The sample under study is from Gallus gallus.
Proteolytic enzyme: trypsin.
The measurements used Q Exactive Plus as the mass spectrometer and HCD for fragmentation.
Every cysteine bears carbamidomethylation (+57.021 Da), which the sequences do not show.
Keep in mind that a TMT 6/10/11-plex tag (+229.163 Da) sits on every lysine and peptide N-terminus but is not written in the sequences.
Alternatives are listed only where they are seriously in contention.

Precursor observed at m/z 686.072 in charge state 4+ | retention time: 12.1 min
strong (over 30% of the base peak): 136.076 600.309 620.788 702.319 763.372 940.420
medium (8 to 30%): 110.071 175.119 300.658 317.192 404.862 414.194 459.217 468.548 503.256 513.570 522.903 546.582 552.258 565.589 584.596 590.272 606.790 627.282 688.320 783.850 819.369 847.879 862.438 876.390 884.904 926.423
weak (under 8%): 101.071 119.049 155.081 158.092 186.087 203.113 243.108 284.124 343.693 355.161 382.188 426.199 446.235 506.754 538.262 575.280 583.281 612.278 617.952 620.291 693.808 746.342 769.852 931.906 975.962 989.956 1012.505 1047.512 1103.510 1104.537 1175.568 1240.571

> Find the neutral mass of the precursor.
Taking the proton mass 1.00728 off the m/z and then multiplying by 4 gives 2740.259 Da.

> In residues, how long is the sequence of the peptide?
It contains 22 residues.

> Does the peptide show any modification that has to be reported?
Negative.

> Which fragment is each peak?
- y1 +R, 175.119
- y3 +AA, 317.192
- y4 +E, 446.235
- y5 +G, 503.256
- y6 +P, 600.309
- y6(2+), 300.658
- y7 +Y, 763.372
- y7(2+), 382.188
- y8 +V, 862.438
- y10 +GQ, 1047.512
- y11 +G, 1104.537
- y12 +A, 1175.568
- b4(2+), 343.693
- b7 +EQC, 1103.510
- b7(2+), 552.258
- b8 +H, 1240.571
- b8(2+), 620.788
- b8(3+), 414.194
- b9(2+) +Y, 702.319
- b9(3+), 468.548
- b10(2+) +Y, 783.850
- b10(3+), 522.903
- b11(2+) +A, 819.369
- b11(3+), 546.582
- b12(2+) +G, 847.879
- b12(3+), 565.589
- b13(2+) +G, 876.390
- b13(3+), 584.596
- b14(2+) +Q, 940.420
- b14(3+), 627.282
- b15(2+) +V, 989.956
- y1-NH3, 158.092
- y6-NH3, 583.281
- y7-NH3, 746.342
- b8-NH3(2+), 612.278
- b9-NH3(2+), 693.808
- b14-NH3(2+), 931.906
- int(PG), 155.081
- int(GQ), 186.087
- int(GGQ), 243.108
- int(PGE), 284.124
- int(PGEA), 355.161
- int(PGEAA), 426.199
- imm(Q), 101.071
- imm(H), 110.071
- imm(Y), 136.076

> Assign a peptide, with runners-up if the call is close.
QRGDEQCHYYAGGQVYPGEAAR
Assignment confidence: high, 99%

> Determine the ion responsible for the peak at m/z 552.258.
That's b7(2+) at m/z 552.258, in other words the first 7 residues (QRGDEQC), charge 2+.

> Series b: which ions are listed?
b4, b7, b8, b9, b10, b11, b12, b13, b14 and b15.

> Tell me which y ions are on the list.
y1, y3, y4, y5, y6, y7, y8, y10, y11 and y12.

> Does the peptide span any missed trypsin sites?
The count is 1, after R2.